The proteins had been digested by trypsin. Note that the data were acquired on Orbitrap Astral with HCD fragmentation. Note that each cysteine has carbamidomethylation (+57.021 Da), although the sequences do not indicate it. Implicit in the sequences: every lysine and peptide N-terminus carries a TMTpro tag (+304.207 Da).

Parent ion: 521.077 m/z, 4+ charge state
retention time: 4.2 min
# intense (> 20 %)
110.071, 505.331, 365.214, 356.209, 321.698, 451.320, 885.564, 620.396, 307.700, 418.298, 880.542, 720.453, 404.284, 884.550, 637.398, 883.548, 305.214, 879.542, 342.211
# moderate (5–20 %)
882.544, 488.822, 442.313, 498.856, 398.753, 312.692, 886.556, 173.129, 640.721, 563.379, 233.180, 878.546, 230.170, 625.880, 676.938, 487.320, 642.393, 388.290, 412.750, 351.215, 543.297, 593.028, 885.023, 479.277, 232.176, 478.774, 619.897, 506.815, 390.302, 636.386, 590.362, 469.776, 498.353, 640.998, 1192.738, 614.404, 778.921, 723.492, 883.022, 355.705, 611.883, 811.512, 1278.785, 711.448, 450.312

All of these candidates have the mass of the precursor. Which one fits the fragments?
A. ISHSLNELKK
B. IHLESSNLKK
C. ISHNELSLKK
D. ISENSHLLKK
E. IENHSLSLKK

The answer is A. Tally of matched b and y ions: 14 for A, 5 for B, 9 for C, 6 for D and 5 for E.

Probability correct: 99%
Labelled peaks: {"110.071": "immonium H", "505.331": "b2", "365.214": "b4^2+", "356.209": "b4-H2O^2+", "321.698": "b3^2+", "451.320": "y1", "620.396": "y5^2+", "418.298": "b1", "720.453": "y7^2+", "305.214": "intact tag", "442.313": "y2^2+", "498.856": "y3^2+", "312.692": "b3-H2O^2+", "563.379": "y4^2+", "676.938": "y6^2+", "487.320": "b2-H2O", "642.393": "b3", "412.750": "b5-H2O^2+", "543.297": "b7^2+", "479.277": "b6^2+ 13C", "478.774": "b6^2+", "390.302": "a1", "469.776": "b6-H2O^2+", "611.883": "y5-NH3^2+", "711.448": "y7-H2O^2+"}